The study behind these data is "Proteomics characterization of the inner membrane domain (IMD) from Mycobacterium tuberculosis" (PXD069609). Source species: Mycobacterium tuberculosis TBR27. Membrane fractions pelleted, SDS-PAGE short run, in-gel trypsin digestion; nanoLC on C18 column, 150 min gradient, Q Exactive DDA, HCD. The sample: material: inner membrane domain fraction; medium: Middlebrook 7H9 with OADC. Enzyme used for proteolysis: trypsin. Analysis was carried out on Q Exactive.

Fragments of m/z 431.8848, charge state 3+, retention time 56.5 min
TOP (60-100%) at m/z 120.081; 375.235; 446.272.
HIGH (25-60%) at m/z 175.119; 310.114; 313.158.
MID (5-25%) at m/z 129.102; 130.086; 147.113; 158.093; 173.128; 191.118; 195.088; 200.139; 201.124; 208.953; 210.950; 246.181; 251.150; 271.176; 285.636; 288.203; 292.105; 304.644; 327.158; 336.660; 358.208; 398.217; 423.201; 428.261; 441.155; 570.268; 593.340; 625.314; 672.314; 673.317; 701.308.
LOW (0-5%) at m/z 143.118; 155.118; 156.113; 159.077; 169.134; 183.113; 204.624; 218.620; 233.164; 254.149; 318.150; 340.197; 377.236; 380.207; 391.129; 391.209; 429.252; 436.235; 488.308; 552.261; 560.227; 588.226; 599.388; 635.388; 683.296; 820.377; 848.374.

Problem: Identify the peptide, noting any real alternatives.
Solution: FLHGDMFASLR
Estimated probability: 0.99

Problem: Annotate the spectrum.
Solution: 120.081 -> imm F | 158.093 -> y1-NH3 | 159.077 -> AS internal | 173.128 -> SL-CO internal | 175.119 -> y1 | 183.113 -> SL-H2O internal | 195.088 -> HG internal | 201.124 -> SL internal | 233.164 -> a2 | 251.150 -> LH internal | 271.176 -> y2-NH3 | 285.636 -> b5++ | 288.203 -> y2 | 310.114 -> HGD internal | 358.208 -> y3-NH3 | 375.235 -> y3 | 380.207 -> b3-H2O | 398.217 -> b3 | 423.201 -> LHGD internal | 428.261 -> y4-H2O | 441.155 -> HGDM internal | 446.272 -> y4 | 552.261 -> b5-H2O | 570.268 -> b5 | 593.340 -> y5 | 673.317 -> a6 | 683.296 -> b6-H2O | 701.308 -> b6 | 820.377 -> a7 | 848.374 -> b7

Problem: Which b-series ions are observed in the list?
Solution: b3, b5, b6 and b7.

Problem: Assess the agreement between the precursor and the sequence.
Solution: The theoretical value, m/z 431.8851, yields a relative error of -0.8 ppm.

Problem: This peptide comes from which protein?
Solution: Antibiotic-resistance protein (CAB90_03934, A0A2I7WDB4), residues 14 to 24; the same sequence is also encoded elsewhere (other genes: 1).

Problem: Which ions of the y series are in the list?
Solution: y1, y2, y3, y4 and y5.